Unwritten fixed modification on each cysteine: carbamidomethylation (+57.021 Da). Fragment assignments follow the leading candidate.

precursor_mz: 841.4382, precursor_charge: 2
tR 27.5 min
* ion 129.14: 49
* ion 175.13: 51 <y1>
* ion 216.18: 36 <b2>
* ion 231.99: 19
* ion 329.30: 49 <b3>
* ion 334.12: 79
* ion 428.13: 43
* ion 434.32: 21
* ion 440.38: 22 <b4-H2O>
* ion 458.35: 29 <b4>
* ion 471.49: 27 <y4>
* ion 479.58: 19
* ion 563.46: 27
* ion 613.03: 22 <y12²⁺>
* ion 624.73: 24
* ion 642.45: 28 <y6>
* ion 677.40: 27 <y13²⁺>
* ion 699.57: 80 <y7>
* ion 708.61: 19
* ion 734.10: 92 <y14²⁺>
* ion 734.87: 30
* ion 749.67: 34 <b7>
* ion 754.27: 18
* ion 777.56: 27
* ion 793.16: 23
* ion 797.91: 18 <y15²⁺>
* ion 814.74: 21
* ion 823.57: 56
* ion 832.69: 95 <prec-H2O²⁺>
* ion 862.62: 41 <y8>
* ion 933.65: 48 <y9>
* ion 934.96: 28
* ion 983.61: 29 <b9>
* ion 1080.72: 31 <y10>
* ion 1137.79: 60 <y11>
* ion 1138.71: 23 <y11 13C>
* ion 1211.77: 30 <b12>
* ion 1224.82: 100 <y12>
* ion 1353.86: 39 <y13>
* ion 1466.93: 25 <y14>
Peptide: SKLESGFAYGGNPAKR
ID confidence: 99%
Modifications: none
Elemental formula: C74H116N22O23
Theoretical neutral mass: 1680.8584 Da
Bonds covered: 12 of 15
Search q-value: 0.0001
Protein: Gamma carbonic anhydrase family protein (KEC54_08705, A0A2N9AUV5)
Position in protein: 130-145
Organism: Methylorubrum extorquens
Order not shown by the fragments: G11-N12, P13-K15

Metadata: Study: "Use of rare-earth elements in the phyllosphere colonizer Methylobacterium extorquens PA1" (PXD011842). Sampled organism(s): Methylorubrum extorquens PA1. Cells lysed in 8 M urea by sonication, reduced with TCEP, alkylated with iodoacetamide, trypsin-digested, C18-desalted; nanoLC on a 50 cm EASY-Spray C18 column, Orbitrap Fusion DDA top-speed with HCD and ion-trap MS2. Sample conditions: strain: PA1; material: bacterial cells. The sample was digested using trypsin. Acquisition details: instrument Orbitrap Fusion, fragmentation HCD. Fragment masses are of low resolution, good to about 0.5 m/z.